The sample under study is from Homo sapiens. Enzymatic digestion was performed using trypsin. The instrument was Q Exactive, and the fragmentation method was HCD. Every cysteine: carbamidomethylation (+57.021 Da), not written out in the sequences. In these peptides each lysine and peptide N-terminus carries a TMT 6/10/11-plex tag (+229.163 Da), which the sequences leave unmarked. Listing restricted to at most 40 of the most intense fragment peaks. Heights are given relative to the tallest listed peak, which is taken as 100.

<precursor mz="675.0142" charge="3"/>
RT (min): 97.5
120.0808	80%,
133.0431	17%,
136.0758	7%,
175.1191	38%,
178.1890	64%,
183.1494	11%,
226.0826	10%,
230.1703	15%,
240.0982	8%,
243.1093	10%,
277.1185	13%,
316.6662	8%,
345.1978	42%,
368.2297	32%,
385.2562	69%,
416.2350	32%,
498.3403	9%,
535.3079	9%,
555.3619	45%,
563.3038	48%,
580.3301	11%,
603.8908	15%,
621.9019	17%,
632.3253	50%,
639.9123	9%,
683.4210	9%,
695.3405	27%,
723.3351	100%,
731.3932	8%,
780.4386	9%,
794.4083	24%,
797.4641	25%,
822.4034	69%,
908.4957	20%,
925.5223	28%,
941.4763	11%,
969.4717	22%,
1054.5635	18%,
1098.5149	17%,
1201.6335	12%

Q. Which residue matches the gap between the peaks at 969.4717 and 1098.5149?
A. The gap equals 129.0432 and corresponds to glutamate (E), which has a residue mass of 129.0426.

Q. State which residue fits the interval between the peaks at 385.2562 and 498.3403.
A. For a gap of 113.0841, the match is leucine or isoleucine (L/I), with residue mass 113.0841.

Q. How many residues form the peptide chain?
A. Residue count: 15.

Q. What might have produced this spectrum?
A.
1) DAFCVFEQNQGLPLR (prob. 0.99)

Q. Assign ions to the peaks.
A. 723.3351 (b4), 120.0808 (imm(F)), 822.4034 (b5), 385.2562 (y3), 563.3038 (b3), 555.3619 (y5), 345.1978 (b1), 175.1191 (y1), 368.2297 (y3-NH3), 416.2350 (b2), 925.5223 (y8), 695.3405 (a4), 797.4641 (y7), 794.4083 (a5), 969.4717 (b6), 908.4957 (y8-NH3), 1054.5635 (y9), 1098.5149 (b7), 133.0431 (imm(C(cam))), 230.1703 (cleaved tag), 277.1185 (internal FE), 1201.6335 (y10), 941.4763 (a6), 243.1093 (internal QN), 498.3403 (y4), 683.4210 (y6), 780.4386 (y7-NH3), 535.3079 (a3)

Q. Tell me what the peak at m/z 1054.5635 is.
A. The signal at m/z 1054.5635 is annotated y9: the last 9 residues (EQNQGLPLR), charge 1+.

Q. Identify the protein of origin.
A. Amine oxidase [copper-containing] 3 (AOC3, Q16853), residues 427 to 441.